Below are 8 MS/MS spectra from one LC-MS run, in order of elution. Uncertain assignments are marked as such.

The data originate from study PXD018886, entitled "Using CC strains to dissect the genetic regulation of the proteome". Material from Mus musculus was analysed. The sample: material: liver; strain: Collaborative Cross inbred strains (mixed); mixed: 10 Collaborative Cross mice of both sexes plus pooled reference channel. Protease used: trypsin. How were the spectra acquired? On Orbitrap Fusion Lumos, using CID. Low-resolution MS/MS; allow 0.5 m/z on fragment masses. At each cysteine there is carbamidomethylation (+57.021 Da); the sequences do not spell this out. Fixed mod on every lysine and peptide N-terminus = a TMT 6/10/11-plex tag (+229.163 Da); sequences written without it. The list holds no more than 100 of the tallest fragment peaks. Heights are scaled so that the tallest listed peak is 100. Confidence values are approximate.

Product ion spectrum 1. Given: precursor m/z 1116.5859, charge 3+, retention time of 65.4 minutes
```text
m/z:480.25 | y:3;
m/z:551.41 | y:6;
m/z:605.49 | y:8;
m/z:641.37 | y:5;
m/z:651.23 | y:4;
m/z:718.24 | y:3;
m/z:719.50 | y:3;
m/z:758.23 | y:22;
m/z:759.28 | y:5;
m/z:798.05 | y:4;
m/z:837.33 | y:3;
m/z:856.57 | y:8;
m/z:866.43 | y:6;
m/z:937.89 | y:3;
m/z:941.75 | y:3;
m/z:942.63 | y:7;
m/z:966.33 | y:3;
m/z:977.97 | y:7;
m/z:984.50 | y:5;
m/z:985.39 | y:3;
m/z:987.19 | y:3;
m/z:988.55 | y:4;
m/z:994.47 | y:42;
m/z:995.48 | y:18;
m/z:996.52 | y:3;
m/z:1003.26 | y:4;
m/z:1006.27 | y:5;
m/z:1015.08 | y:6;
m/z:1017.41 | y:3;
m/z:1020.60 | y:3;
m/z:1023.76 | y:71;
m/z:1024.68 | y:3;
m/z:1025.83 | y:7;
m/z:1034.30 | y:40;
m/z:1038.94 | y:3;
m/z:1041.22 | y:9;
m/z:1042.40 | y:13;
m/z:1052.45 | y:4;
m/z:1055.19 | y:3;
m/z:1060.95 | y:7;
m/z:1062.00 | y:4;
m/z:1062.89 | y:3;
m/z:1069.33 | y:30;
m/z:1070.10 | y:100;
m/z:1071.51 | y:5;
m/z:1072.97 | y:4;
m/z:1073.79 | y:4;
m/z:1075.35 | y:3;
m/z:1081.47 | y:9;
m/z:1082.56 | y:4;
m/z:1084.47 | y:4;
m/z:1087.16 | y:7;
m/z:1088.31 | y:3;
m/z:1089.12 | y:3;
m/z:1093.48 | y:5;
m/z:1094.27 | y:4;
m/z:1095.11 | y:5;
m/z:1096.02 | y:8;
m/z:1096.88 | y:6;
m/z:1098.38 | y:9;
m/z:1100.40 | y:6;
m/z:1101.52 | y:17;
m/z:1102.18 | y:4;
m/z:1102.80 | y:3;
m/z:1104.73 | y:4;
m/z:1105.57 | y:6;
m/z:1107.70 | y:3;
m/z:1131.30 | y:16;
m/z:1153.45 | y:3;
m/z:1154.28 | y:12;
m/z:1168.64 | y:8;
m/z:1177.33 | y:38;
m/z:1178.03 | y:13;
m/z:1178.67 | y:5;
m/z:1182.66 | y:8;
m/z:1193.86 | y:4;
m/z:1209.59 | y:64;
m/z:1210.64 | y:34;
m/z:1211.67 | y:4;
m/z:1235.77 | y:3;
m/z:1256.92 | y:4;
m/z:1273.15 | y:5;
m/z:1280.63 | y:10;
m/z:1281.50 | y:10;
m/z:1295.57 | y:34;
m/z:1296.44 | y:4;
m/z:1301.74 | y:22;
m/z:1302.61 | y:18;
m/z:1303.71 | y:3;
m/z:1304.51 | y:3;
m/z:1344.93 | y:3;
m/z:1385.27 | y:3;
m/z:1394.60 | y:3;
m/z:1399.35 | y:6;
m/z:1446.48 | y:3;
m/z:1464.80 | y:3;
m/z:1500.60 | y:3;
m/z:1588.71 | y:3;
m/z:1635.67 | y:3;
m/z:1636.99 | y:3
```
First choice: HIAPAFQPPLPPTDGN(deam)ALAPAGPEPPSQSSR
Confidence: 70%
Alternative assignments: HIAPAFQPPLPPTDGNALAPAGPEPPSQSSR isolated at M+1, 20%
A deamidated peptide is hard to tell from a heavier isotope of the unmodified one.
Fragment annotation (first sequence): 480.25 -> b2, 551.41 -> b3, 605.49 -> y12++, 719.50 -> b5, 758.23 -> y7, 759.28 -> y7 M+1, 866.43 -> b6, 942.63 -> b16++, 977.97 -> b17++, 984.50 -> y9, 985.39 -> y9 M+1, 994.47 -> b7, 995.48 -> b7 M+1, 1023.76 -> y21++, 1034.30 -> b18++, 1041.22 -> y10, 1070.10 -> b19++, 1154.28 -> b21++, 1177.33 -> y24++, 1182.66 -> b22++, 1209.59 -> y12, 1210.64 -> y12 M+1, 1280.63 -> y13, 1281.50 -> y13 M+1, 1295.57 -> b24++, 1301.74 -> b10, 1302.61 -> b10 M+1, 1464.80 -> y15

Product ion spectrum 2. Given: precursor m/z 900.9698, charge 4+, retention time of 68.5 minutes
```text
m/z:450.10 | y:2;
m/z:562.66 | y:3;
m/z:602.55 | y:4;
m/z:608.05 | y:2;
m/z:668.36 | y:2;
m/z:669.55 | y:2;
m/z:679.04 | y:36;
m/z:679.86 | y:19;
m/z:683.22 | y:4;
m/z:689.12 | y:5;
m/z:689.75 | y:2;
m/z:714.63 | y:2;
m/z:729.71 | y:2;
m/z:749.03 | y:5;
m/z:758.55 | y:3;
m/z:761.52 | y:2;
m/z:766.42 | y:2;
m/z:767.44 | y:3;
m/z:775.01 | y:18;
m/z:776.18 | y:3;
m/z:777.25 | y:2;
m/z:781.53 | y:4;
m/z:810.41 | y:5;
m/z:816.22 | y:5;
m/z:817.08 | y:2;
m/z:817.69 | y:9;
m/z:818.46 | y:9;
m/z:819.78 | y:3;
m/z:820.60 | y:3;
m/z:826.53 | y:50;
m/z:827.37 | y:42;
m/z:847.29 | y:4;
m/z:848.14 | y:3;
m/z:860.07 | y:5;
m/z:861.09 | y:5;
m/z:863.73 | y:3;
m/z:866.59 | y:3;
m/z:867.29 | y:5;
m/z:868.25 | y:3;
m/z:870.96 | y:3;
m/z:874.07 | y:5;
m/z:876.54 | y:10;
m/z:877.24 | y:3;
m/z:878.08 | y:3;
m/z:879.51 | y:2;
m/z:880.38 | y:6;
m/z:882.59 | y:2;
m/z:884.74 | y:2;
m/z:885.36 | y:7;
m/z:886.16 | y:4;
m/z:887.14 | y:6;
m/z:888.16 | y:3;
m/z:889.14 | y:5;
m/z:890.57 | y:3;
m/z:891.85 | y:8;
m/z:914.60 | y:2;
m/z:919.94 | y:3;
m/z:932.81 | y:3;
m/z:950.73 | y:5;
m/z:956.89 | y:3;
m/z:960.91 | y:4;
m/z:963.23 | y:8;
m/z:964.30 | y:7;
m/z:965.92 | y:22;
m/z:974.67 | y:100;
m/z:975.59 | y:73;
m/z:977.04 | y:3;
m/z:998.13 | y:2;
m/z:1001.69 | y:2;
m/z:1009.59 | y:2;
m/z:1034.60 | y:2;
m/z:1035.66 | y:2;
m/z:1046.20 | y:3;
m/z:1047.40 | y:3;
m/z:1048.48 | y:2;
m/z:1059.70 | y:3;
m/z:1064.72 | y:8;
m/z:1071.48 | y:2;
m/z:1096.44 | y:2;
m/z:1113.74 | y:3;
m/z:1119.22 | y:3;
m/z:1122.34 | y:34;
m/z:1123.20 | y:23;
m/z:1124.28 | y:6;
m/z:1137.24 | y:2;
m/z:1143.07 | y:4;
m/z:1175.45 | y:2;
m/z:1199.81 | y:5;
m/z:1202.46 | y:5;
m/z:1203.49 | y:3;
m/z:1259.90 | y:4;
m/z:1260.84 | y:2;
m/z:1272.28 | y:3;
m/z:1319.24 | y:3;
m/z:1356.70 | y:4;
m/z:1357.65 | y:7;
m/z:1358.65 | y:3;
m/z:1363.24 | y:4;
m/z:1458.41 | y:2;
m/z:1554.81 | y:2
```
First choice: AFAAVPTVHPPENSATQPPTPGPAASPEQLSFR isolated at M+2
Confidence: 90%
Theoretical neutral mass: 3597.8419 Da | Backbone bonds with an ion: 6 of 32 | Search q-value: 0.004
Fragment annotation: 679.04 -> y13++, 689.12 -> b5, 817.69 -> y16-NH3++ or y16-H2O++, 826.53 -> y16++, 876.54 -> y7, 887.14 -> b7, 888.16 -> b7 M+1, 963.23 -> y8, 965.92 -> b17-NH3++ or b17-H2O++, 974.67 -> b17++, 1122.34 -> b20++

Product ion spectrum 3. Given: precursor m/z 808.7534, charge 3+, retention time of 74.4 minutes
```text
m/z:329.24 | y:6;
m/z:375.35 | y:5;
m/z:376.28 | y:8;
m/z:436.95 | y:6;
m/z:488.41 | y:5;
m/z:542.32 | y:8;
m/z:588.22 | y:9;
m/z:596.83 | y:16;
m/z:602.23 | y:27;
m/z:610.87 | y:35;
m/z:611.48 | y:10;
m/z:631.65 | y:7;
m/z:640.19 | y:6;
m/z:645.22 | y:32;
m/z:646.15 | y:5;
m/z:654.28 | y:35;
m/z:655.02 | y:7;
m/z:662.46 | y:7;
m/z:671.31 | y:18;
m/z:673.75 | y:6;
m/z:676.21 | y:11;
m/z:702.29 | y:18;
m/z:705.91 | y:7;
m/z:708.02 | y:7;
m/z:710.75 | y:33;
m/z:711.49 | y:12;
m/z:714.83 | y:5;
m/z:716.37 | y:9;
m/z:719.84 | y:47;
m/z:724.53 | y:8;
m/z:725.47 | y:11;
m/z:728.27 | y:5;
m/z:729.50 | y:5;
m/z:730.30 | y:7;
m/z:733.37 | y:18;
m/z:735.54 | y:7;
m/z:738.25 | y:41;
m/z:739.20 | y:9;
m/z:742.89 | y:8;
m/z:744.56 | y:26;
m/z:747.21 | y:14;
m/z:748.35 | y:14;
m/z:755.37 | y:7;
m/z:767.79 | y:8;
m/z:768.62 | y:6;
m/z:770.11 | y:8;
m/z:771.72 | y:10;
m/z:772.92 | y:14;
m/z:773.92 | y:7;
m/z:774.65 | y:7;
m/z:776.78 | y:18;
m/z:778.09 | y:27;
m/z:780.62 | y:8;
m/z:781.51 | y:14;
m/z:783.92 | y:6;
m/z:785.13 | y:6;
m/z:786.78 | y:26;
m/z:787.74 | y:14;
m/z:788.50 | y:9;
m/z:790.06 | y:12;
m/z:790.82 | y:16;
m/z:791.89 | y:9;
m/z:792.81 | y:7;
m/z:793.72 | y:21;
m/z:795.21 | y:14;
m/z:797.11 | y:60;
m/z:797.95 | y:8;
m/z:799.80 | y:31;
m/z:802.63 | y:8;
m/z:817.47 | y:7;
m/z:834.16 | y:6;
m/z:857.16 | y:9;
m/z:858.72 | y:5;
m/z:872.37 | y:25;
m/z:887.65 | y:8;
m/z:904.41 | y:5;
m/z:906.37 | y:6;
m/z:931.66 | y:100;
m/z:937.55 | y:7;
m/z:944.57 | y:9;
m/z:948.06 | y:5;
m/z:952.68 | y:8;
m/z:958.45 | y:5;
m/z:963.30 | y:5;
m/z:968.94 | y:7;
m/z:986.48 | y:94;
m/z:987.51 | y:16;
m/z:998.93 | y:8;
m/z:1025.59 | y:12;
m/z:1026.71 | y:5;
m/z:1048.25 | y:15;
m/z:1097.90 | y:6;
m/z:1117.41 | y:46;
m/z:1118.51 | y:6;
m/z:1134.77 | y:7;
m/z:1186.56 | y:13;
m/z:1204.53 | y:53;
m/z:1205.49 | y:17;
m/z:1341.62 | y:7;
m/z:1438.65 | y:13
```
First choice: VVGGCVANPHSWPW(diox)QISLR
Confidence: 85%
Theoretical neutral mass: 2423.2371 Da | Backbone bonds with an ion: 12 of 18 | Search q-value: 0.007
Fragment annotation: 329.24 -> b1, 542.32 -> b4, 610.87 -> b10++, 645.22 -> b11-H2O++, 654.28 -> b11++, 671.31 -> y10++, 702.29 -> b5, 710.75 -> y11-H2O++, 719.84 -> y11++, 738.25 -> b12-H2O++, 747.21 -> b12++, 776.78 -> y12++, 786.78 -> b13-H2O++, 872.37 -> b7, 958.45 -> a8, 968.94 -> b15++, 986.48 -> b8, 987.51 -> b8 M+1, 998.93 -> y17++, 1025.59 -> b16++, 1117.41 -> y8, 1118.51 -> y8 M+1, 1186.56 -> y9-H2O, 1204.53 -> y9, 1205.49 -> y9 M+1, 1341.62 -> y10, 1438.65 -> y11

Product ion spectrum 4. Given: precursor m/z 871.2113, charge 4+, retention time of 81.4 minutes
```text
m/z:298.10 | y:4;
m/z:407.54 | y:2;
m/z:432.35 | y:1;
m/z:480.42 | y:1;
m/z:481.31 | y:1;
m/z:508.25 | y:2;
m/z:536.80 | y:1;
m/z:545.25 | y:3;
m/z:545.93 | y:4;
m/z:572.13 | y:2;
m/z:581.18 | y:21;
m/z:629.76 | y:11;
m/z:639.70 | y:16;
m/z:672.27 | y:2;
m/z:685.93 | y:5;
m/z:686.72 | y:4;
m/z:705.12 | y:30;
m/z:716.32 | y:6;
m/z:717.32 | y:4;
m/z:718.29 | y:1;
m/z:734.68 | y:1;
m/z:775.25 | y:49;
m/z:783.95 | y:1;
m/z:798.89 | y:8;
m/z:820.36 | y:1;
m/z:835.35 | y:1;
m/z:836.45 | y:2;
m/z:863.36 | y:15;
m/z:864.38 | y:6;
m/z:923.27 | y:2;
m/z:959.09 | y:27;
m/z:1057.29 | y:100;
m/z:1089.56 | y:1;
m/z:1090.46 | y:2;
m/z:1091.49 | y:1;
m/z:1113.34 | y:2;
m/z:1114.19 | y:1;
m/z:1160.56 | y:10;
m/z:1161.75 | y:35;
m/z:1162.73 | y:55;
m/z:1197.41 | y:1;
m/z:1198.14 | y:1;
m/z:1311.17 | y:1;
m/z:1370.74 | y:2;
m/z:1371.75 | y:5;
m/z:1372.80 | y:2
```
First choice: VTGTQFPEAPLPVPCNPNDVSHGYVTVK
Confidence: 90%
Theoretical neutral mass: 3480.8117 Da | Backbone bonds with an ion: 7 of 27 | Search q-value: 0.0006
Fragment annotation: 545.25 -> b8++, 581.18 -> b9++, 629.76 -> b10++, 639.70 -> y15+++, 685.93 -> b11++, 705.12 -> y17+++, 716.32 -> b5, 798.89 -> y20+++, 863.36 -> b6, 864.38 -> b6 M+1, 1160.56 -> b9, 1161.75 -> y19++, 1370.74 -> b11

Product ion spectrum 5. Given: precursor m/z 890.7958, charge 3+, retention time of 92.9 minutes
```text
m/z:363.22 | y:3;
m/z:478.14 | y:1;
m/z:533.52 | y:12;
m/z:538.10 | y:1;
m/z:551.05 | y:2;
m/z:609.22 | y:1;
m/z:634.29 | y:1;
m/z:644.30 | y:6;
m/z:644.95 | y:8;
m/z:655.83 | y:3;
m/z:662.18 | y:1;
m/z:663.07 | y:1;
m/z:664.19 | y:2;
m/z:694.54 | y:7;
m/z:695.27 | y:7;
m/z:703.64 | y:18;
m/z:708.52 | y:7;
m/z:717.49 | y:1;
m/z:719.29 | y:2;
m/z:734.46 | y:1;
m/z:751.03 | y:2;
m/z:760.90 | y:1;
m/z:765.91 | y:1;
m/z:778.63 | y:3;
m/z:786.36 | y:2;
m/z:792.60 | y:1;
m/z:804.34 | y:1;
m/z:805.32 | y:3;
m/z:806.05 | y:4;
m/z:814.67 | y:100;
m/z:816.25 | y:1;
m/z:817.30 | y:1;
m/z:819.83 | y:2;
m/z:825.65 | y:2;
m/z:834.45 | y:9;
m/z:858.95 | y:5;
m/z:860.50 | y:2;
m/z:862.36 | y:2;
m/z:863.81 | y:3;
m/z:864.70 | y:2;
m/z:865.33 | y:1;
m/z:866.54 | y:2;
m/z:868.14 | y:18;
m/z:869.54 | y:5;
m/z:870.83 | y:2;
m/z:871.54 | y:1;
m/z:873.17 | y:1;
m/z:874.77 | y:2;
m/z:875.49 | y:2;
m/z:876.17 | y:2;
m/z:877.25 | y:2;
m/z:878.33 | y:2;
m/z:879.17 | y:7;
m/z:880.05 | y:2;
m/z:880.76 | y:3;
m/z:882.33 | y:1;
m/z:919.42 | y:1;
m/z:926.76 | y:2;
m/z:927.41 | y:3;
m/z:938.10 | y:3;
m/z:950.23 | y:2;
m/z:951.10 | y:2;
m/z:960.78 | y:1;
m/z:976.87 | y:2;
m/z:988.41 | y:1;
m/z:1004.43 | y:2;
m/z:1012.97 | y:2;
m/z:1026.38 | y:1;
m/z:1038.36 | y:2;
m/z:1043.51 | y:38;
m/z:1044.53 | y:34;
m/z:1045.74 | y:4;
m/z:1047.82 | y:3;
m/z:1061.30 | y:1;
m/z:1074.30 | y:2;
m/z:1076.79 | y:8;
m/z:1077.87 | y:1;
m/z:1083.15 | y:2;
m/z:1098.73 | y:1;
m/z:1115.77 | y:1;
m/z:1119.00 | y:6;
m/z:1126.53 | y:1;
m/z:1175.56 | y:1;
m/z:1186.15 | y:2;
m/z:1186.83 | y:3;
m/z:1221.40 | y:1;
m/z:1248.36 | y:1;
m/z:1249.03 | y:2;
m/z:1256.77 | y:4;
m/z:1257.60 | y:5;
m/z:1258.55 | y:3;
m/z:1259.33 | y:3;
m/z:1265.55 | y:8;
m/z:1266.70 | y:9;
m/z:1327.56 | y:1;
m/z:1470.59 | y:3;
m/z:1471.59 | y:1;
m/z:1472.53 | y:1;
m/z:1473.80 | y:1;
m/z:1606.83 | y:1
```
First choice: unknown

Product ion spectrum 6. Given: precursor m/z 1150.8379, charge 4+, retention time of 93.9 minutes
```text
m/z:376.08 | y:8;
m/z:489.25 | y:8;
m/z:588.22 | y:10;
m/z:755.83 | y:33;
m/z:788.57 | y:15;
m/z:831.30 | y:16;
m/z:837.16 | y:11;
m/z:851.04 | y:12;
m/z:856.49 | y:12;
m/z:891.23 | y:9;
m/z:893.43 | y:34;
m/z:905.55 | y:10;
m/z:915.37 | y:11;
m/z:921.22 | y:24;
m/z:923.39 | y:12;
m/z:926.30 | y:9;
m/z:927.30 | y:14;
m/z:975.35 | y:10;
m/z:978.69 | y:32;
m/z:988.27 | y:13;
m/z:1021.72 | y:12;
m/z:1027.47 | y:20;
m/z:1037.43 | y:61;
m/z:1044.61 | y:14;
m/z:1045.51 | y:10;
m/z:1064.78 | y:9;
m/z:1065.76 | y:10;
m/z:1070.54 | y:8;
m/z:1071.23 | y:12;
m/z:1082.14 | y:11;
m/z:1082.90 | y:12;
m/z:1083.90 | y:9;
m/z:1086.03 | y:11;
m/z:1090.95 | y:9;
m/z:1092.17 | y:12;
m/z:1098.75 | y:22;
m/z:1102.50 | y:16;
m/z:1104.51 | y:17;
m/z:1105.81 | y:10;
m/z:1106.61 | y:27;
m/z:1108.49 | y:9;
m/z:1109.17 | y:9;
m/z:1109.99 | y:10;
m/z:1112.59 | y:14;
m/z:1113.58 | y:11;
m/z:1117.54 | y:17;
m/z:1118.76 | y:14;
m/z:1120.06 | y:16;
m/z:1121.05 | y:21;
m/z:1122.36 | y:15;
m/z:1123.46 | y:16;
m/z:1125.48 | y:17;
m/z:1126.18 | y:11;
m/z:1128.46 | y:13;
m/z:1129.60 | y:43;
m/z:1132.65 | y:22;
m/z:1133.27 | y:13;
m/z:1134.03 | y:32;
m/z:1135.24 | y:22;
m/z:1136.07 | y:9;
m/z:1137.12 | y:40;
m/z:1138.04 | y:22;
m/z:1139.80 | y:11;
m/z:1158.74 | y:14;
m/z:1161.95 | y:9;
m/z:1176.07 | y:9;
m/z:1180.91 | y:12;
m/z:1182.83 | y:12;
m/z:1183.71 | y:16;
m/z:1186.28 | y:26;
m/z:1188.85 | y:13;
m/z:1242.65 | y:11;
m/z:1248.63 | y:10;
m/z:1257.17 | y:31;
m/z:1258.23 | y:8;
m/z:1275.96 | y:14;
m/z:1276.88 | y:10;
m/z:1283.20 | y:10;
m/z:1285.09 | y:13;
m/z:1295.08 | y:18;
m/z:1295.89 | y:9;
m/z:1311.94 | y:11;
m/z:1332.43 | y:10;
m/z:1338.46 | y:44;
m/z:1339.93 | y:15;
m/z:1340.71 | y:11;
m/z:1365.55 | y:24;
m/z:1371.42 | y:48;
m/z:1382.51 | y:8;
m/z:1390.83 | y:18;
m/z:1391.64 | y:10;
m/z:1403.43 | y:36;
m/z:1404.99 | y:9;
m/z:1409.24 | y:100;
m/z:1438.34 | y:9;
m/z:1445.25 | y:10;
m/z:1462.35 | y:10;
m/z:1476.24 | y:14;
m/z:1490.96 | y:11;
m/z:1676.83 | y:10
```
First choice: AADEVAEGKLNDHFPLVVWQTGSGTQTNMNVNEVISNR isolated at M+1
Confidence: 70%
Alternative assignments: AADEVAEGKLN(deam)DHFPLVVWQTGSGTQTNMNVNEVISNR, 10%
A deamidated peptide is hard to tell from a heavier isotope of the unmodified one.
Fragment annotation (first sequence): 376.08 -> y3, 489.25 -> y4, 831.30 -> y7, 915.37 -> b7, 978.69 -> b14++, 1044.61 -> y9, 1045.51 -> y9 M+1, 1133.27 -> b17++, 1182.83 -> b18++, 1257.17 -> b31+++, 1275.96 -> b19++, 1338.46 -> b33+++, 1339.93 -> b20++, 1371.42 -> b34+++, 1462.35 -> b23++, 1490.96 -> b24++, 1676.83 -> y15

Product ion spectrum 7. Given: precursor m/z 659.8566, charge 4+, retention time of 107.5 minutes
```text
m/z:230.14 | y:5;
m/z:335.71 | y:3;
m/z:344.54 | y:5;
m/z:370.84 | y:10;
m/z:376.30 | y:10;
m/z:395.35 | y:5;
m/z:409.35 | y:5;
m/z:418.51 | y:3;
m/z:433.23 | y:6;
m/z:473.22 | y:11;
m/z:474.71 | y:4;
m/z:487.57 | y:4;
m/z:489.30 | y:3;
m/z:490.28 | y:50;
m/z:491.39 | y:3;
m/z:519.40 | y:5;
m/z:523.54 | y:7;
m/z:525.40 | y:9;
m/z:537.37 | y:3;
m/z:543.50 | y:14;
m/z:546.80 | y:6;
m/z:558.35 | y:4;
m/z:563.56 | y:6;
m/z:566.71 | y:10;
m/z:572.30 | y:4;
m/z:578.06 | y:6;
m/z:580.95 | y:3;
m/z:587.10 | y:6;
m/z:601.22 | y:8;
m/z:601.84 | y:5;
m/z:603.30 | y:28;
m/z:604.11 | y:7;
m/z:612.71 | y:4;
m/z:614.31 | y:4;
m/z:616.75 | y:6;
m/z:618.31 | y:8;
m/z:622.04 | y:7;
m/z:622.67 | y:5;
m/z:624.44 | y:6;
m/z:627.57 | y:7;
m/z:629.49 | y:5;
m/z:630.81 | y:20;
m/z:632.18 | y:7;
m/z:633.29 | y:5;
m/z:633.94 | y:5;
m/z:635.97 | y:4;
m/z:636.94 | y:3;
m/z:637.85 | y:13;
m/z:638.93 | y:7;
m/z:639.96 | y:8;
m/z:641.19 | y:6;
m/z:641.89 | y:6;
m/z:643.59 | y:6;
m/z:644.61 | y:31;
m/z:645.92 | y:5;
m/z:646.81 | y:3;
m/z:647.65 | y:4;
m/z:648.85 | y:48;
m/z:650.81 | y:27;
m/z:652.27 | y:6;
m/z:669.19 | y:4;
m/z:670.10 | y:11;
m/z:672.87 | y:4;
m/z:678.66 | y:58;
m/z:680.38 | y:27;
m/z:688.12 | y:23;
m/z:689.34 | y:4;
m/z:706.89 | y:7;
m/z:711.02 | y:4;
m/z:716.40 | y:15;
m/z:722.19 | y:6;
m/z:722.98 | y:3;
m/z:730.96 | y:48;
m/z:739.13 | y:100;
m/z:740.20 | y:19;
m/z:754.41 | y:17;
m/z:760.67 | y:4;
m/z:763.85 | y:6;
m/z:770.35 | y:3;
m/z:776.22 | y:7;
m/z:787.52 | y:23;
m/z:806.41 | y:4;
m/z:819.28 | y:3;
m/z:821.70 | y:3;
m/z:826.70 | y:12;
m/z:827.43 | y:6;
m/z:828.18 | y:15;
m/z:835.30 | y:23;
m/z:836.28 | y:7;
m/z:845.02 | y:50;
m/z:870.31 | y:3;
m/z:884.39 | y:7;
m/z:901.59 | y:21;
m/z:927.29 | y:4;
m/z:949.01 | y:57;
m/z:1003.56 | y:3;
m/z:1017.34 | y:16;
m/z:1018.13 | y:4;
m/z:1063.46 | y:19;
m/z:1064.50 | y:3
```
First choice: unassigned

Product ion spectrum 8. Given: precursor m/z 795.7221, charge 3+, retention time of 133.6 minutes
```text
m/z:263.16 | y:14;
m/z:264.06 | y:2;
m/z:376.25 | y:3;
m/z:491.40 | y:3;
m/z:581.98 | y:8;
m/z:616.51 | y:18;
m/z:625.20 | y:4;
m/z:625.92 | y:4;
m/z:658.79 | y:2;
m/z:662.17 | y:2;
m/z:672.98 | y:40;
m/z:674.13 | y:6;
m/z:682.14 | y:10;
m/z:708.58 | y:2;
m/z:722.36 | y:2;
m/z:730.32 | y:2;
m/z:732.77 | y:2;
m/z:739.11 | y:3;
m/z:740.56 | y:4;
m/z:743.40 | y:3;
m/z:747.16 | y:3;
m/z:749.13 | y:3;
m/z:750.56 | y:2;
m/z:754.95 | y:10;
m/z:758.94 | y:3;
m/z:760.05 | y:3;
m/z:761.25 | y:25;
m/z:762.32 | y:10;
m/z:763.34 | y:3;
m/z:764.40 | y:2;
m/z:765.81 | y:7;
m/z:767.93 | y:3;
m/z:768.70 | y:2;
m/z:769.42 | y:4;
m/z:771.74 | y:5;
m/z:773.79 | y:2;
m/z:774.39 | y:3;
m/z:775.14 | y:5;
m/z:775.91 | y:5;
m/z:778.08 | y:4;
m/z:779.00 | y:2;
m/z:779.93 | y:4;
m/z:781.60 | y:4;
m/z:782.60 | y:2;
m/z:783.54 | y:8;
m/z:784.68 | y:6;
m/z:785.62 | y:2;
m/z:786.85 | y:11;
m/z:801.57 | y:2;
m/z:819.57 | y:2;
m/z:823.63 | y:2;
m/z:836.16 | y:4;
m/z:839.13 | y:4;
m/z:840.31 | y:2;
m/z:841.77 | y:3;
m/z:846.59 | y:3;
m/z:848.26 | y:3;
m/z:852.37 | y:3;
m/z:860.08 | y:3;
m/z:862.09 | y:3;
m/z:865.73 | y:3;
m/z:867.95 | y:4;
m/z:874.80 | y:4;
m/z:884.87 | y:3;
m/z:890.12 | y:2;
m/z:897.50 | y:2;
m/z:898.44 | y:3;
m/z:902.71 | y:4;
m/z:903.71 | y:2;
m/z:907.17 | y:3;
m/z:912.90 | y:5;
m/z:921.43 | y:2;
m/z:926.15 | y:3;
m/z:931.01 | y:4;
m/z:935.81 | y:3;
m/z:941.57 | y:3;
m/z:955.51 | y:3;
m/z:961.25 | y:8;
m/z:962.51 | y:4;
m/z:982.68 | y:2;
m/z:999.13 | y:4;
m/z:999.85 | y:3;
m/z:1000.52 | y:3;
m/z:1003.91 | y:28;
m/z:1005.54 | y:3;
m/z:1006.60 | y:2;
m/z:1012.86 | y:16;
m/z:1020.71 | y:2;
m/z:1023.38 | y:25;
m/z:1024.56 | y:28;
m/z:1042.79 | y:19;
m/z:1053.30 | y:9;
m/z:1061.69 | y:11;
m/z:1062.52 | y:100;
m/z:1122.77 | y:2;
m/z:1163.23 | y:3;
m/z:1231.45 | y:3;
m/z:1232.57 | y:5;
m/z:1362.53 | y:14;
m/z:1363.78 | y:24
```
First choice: EDGSFSFYSLPSGGYTVVPF
Confidence: 90%
Theoretical neutral mass: 2384.1415 Da | Backbone bonds with an ion: 5 of 19 | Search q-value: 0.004
Fragment annotation: 263.16 -> y2, 581.98 -> b8++, 672.98 -> b10-H2O++, 682.14 -> b10++, 852.37 -> b6, 1003.91 -> b17-H2O++ or b17-NH3++, 1012.86 -> b17++, 1023.38 -> y10, 1053.30 -> b18-H2O++, 1362.53 -> b10